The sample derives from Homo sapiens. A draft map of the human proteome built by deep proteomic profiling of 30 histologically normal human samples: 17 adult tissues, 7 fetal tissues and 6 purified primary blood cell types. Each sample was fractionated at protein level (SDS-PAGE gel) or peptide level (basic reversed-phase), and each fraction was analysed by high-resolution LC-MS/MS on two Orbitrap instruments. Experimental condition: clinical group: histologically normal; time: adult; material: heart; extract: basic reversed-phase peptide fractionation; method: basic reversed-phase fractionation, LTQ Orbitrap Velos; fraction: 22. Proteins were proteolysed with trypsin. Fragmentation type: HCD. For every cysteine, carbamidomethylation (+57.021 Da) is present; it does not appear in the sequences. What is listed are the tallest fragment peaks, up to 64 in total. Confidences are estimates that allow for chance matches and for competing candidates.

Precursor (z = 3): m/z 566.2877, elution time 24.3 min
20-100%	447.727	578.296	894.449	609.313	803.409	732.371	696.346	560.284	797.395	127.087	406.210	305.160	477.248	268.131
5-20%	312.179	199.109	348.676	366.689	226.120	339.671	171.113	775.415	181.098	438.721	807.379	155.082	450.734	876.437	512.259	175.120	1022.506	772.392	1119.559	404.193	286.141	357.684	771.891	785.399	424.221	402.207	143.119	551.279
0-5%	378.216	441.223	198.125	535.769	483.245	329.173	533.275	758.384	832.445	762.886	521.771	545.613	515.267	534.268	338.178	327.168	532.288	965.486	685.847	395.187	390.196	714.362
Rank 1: (carb)-PAPPATPGAPTSPAEHR
P(correct): 99%
Lower-ranked matches: none in contention
Modifications: carbamylation on the N-terminus
Elemental formula: C73H113N23O24
Precursor mass error: +4.9 ppm
Share of listed intensity explained: 89%
Bonds covered: 13 of 16
Protein match: Distal membrane-arm assembly complex protein 1 (DMAC1, Q96GE9)
Organism: Homo sapiens
Matched peaks:
y1	175.120
y2	312.179
y3	441.223
y4	512.259
y5	609.313
y5^2	305.160
y6	696.346
y6^2	348.676
y7	797.395
y8	894.449
y8^2	447.727
y9	965.486
y9^2	483.245
y10	1022.506
y11	1119.559
y11^2	560.284
b4	406.210
b5	477.248
b6	578.296
b8	732.371
b9	803.409
y6-H2O^2	339.671
y7-H2O^2	390.196
y8-H2O	876.437
y8-H2O^2	438.721
y11-H2O^2	551.279
y14-H2O^2	685.847
b8-H2O	714.362
b9-H2O	785.399
a4	378.216
a9	775.415
PG-CO internal	127.087
PG internal	155.082
TP-CO internal	171.113
TP-H2O internal	181.098
TP internal	199.109
PGA internal	226.120
PTS-H2O internal	268.131
PTS internal	286.141
ATPG internal	327.168
PATPG internal	424.221